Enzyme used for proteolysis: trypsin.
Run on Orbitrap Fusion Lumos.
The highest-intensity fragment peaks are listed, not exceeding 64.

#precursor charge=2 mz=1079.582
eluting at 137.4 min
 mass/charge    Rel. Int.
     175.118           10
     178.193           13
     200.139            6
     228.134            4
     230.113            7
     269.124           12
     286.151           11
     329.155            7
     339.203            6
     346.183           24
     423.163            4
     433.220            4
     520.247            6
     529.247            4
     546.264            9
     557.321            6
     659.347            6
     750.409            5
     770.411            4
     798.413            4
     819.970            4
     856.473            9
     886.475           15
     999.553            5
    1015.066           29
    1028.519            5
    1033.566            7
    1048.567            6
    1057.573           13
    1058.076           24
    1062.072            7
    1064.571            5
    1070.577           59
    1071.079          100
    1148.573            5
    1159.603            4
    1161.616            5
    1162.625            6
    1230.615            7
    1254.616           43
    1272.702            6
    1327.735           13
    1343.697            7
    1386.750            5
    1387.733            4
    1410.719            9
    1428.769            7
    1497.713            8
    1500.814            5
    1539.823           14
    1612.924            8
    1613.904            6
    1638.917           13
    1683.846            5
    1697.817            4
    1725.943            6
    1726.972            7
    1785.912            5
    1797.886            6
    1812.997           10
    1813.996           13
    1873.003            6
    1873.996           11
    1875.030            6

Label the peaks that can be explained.
175.118	y1
346.183	y3
546.264	y5
659.347	y6
886.475	y8
999.553	y9
1327.735	y12
1428.769	y13
1638.917	y15
819.970	y15^2
1725.943	y16
1873.003	y17
1015.066	y18^2
286.151	b2
433.220	b3
520.247	b4
1159.603	b10
1272.702	b11
1386.750	b12
750.409	b13^2
1612.924	b14
1812.997	b16
329.155	y3-17
529.247	y5-17
269.124	b2-17
1028.519	b9-18
1070.577	parent-18^2
1071.079	parent-17^2
200.139	internal-NL-28
228.134	internal-NL
1813.996	b16 isotope
1873.996	y17 isotope

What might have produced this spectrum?
ERFSPLTTNLINLLAENGR (99%)

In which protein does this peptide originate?
ATP synthase peripheral stalk subunit OSCP, mitochondrial (ATP5PO, P48047), residues 99 to 117.